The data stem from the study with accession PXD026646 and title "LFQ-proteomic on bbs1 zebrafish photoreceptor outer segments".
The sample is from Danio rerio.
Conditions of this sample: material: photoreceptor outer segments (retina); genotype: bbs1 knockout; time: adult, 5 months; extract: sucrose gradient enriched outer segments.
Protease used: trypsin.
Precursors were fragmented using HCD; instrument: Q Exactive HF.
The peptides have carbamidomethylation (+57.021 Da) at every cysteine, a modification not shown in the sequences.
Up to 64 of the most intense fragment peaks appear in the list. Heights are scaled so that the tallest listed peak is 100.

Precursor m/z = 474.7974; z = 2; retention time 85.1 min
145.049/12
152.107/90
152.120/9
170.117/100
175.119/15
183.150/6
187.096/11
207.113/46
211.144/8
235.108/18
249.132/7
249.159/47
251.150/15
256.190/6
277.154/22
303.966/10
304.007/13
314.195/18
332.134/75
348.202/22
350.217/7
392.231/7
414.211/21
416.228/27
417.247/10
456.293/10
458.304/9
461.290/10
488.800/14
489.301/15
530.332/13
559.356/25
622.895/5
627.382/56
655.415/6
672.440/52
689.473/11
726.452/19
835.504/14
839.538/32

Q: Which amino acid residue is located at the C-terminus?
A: R, that is, arginine.

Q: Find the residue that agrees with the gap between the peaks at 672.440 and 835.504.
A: Taking the difference yields 163.064, in agreement with tyrosine (Y), residue mass 163.063.

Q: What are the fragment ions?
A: 175.12 y1 +R, 458.30 y4 +GLL, 559.36 y5 +T, 672.44 y6 +L, 835.50 y7 +Y, 277.15 b2 +LY, 655.42 y6-NH3, 249.16 a2

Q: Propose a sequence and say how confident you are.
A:
* LYLTGLLR 99%
Probably mixed in: YAPLHLVPLIER [z=3] - 235.11 b2, 417.25 y3, 530.33 y4, 627.38 y5, 726.45 y6, 839.54 y7